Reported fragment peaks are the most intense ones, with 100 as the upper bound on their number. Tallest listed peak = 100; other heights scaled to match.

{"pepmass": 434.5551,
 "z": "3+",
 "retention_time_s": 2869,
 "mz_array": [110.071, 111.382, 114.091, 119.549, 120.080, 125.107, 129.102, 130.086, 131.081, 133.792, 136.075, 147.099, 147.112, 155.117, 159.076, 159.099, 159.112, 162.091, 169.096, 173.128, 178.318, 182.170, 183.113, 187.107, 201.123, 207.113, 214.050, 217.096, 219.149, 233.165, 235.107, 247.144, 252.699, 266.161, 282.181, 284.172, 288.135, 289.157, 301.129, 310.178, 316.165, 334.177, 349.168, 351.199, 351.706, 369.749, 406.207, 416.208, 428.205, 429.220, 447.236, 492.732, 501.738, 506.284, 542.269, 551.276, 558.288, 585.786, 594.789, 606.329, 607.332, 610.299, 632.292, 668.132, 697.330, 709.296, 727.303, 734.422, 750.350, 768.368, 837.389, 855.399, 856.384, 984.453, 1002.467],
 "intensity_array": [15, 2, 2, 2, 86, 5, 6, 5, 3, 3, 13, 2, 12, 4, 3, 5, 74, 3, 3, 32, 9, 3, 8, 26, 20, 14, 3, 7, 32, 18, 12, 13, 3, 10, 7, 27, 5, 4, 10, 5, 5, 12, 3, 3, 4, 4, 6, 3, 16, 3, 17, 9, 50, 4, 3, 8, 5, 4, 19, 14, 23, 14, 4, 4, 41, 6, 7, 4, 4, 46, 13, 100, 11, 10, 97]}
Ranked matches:
1) LSVFSASYYHK [99%]
Theoretical neutral mass: 1300.6452 Da
Precursor error: -1.3 ppm
Explained intensity: 83%
Bond coverage: 10 of 10
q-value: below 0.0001
Peptide ends: one end was not made by the enzyme
Order taken from the database: none
Peak identities: 855.399 = y7, 1002.467 = y8, 120.080 = immonium F, 159.112 = internal SV-CO, 501.738 = y8 2+, 768.368 = y6, 697.330 = y5, 173.128 = a2, 219.149 = internal VF-CO, 284.172 = y2, 187.107 = internal SV, 201.123 = b2, 594.789 = y10 2+, 447.236 = y3, 428.205 = y7 2+, 110.071 = immonium H, 610.299 = y4, 207.113 = internal FS-CO, 837.389 = y7-H2O, 247.144 = internal VF, 136.075 = immonium Y, 147.112 = y1, 235.107 = internal FS, 334.177 = internal SVF, 984.453 = y8-H2O, 301.129 = internal YH, 266.161 = y2-H2O, 492.732 = y8-H2O 2+, 551.276 = y9 2+, 183.113 = b2-H2O, 282.181 = b3-H2O, 217.096 = internal FS-H2O, 129.102 = y1-H2O, 130.086 = y1-NH3, 316.165 = internal SVF-H2O, 585.786 = y10-H2O 2+, 750.350 = y6-H2O, 159.076 = internal SA, 542.269 = y9-H2O 2+, 169.096 = internal SV-H2O, 131.081 = internal SA-CO, 349.168 = y5 2+

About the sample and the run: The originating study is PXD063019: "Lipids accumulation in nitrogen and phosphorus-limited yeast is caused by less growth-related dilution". The study covers Yarrowia lipolytica and Rhodotorula toruloides. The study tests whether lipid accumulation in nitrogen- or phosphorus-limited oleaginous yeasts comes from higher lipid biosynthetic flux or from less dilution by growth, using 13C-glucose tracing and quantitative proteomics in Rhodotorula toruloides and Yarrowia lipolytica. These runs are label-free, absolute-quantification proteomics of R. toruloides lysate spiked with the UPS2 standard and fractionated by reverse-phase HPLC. The sample: strain: IFO0880; material: cells; method: label-free data-dependent acquisition, Orbitrap Fusion Lumos. Protease used: trypsin. Peptide fragmentation: HCD.